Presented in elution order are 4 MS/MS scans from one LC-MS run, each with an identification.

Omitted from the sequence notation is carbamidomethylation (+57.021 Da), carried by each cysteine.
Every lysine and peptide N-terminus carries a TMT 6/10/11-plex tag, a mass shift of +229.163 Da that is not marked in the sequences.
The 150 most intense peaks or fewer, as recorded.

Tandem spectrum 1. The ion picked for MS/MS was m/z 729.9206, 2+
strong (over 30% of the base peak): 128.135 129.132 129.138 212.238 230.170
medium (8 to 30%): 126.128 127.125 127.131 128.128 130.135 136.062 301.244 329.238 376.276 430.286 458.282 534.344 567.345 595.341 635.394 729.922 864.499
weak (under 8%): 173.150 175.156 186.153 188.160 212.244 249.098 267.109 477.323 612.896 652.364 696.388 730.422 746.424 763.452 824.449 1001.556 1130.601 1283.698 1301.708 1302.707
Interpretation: VEHTQTGTK - confident
Calculated mass: 1457.8244 Da; Share of listed intensity explained: 87%; Protein match: Glycogen phosphorylase, liver form (Pygl, Q9ET01); Location: 207-215; Species: Mus musculus
Fragment ions:
* 126.128 = reporter
* 127.125 = reporter
* 127.131 = reporter
* 128.128 = reporter
* 128.135 = reporter
* 129.132 = reporter
* 129.138 = reporter
* 130.135 = reporter
* 230.170 = intact tag
* 249.098 = int EH-H2O
* 267.109 = int EH
* 301.244 = a1
* 329.238 = b1
* 376.276 = y1
* 430.286 = a2
* 458.282 = b2
* 477.323 = y2
* 534.344 = y3
* 567.345 = a3
* 595.341 = b3
* 635.394 = y4
* 696.388 = b4
* 729.922 = precursor++
* 730.422 = precursor++ isotope
* 746.424 = y5-NH3
* 763.452 = y5
* 824.449 = b5
* 864.499 = y6
* 1001.556 = y7
* 1130.601 = y8

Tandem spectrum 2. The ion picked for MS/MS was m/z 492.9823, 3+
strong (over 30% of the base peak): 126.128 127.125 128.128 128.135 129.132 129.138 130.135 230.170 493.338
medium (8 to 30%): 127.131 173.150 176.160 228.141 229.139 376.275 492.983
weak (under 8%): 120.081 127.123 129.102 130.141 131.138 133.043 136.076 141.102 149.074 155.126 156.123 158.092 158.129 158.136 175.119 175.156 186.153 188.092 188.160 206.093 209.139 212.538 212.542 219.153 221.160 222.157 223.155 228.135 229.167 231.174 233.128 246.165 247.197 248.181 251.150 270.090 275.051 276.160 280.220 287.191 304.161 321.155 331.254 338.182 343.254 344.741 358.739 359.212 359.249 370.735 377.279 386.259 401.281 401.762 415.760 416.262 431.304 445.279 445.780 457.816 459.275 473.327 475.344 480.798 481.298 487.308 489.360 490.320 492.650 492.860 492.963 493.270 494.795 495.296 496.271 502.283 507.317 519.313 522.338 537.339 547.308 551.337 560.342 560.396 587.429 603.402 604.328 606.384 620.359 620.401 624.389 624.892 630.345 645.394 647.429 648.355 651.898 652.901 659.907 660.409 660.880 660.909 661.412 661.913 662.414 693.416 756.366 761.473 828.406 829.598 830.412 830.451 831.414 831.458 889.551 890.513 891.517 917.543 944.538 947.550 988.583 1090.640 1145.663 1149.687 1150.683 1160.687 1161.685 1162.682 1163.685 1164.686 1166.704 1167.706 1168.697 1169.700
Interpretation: KENSALK - fairly confident
Calculated mass: 1475.9280 Da; Share of listed intensity explained: 58%; Protein match: COX assembly mitochondrial protein homolog (Cmc1, Q9CPZ8); Location: 55-61; Species: Mus musculus
Fragment ions:
* 126.128 = reporter
* 127.123 = reporter
* 127.125 = reporter
* 127.131 = reporter
* 128.128 = reporter
* 128.135 = reporter
* 129.132 = reporter
* 129.138 = reporter
* 130.135 = reporter
* 130.141 = reporter
* 131.138 = reporter
* 230.170 = intact tag
* 231.174 = intact tag isotope
* 358.739 = b2++
* 359.249 = y1-NH3
* 376.275 = y1
* 377.279 = y1 isotope
* 415.760 = b3++
* 416.262 = b3++ isotope
* 459.275 = b4++
* 487.308 = precursor-NH3+++
* 489.360 = y2
* 492.983 = precursor+++
* 494.795 = b5++
* 495.296 = b5++ isotope
* 551.337 = b6++
* 560.396 = y3
* 587.429 = b1
* 647.429 = y4
* 761.473 = y5
* 889.551 = a4
* 890.513 = y6
* 891.517 = y6 isotope
* 917.543 = b4
* 988.583 = b5

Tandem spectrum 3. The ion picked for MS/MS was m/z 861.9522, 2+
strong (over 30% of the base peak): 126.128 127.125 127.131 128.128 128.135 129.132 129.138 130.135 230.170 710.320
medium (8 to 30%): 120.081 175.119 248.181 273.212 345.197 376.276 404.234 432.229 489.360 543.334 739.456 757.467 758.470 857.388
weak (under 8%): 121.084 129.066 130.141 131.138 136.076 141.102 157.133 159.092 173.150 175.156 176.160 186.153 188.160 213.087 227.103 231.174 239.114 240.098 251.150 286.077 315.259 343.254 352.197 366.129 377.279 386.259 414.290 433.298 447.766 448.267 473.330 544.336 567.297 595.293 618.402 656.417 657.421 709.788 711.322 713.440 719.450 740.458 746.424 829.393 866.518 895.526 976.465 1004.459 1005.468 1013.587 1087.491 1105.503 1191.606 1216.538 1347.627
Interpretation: DSYDFFTEIK - confident
Calculated mass: 1721.8918 Da; Share of listed intensity explained: 81%; Protein match: 2-aminomuconic semialdehyde dehydrogenase (Aldh8a1, Q8BH00); Location: 472-481; Species: Mus musculus
Fragment ions:
* 120.081 = immonium F
* 121.084 = immonium F isotope
* 126.128 = reporter
* 127.125 = reporter
* 127.131 = reporter
* 128.128 = reporter
* 128.135 = reporter
* 129.132 = reporter
* 129.138 = reporter
* 130.135 = reporter
* 130.141 = reporter
* 131.138 = reporter
* 136.076 = immonium Y
* 230.170 = intact tag
* 231.174 = intact tag isotope
* 345.197 = b1
* 366.129 = int SYD
* 376.276 = y1
* 377.279 = y1 isotope
* 404.234 = a2
* 432.229 = b2
* 489.360 = y2
* 567.297 = a3
* 595.293 = b3
* 618.402 = y3
* 710.320 = b4
* 711.322 = b4 isotope
* 719.450 = y4
* 829.393 = a5
* 857.388 = b5
* 866.518 = y5
* 976.465 = a6
* 1004.459 = b6
* 1005.468 = b6 isotope
* 1013.587 = y6
* 1087.491 = b7-H2O
* 1105.503 = b7
* 1216.538 = b8-H2O
* 1347.627 = b9

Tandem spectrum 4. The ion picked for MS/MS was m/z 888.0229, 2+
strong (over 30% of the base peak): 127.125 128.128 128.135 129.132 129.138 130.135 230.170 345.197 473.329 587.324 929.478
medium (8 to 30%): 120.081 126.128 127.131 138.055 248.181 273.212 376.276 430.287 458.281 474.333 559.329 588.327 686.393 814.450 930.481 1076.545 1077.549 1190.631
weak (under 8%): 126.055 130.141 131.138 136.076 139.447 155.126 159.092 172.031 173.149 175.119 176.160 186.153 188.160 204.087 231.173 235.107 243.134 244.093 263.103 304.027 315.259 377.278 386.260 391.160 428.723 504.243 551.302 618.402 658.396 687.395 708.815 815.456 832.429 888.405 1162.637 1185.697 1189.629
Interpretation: DIEVQDFLIPK - confident
Calculated mass: 1774.0282 Da; Share of listed intensity explained: 88%
Fragment ions:
* 120.081 = immonium F
* 126.128 = reporter
* 127.125 = reporter
* 127.131 = reporter
* 128.128 = reporter
* 128.135 = reporter
* 129.132 = reporter
* 129.138 = reporter
* 130.135 = reporter
* 130.141 = reporter
* 131.138 = reporter
* 230.170 = intact tag
* 231.173 = intact tag isotope
* 235.107 = int DF-CO
* 243.134 = int IE
* 244.093 = int QD
* 263.103 = int DF
* 345.197 = b1
* 376.276 = y1
* 377.278 = y1 isotope
* 391.160 = int QDF
* 430.287 = a2
* 458.281 = b2
* 473.329 = y2
* 474.333 = y2 isotope
* 504.243 = int QDFL
* 559.329 = a3
* 587.324 = b3
* 588.327 = b3 isotope
* 658.396 = a4
* 686.393 = b4
* 687.395 = b4 isotope
* 814.450 = b5
* 815.456 = b5 isotope
* 929.478 = b6
* 930.481 = b6 isotope
* 1076.545 = b7
* 1077.549 = b7 isotope
* 1189.629 = b8

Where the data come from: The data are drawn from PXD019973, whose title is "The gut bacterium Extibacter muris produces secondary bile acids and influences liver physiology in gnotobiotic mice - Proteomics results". Organism(s): Mus musculus. Proteins were proteolysed with trypsin. Acquisition was done on Q Exactive HF.